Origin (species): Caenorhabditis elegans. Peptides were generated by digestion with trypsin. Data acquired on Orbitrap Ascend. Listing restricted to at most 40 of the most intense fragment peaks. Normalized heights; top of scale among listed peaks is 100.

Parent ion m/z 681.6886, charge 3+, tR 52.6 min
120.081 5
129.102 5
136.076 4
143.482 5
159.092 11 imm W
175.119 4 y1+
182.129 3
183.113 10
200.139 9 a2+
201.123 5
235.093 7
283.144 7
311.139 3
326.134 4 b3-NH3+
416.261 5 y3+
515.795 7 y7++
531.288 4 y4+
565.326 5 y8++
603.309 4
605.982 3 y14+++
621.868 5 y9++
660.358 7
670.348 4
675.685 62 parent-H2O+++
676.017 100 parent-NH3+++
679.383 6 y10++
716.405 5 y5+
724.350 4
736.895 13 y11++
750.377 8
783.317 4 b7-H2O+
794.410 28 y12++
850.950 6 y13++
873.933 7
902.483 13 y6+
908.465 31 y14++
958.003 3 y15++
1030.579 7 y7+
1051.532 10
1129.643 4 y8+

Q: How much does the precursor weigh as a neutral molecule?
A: 2042.044 Da = 3 × (m/z − 1.00728).

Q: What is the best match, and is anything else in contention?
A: QVDLDDDIVKWK[+57.0215]DIQR (confidence 0.85) or anything else (confidence 0.15)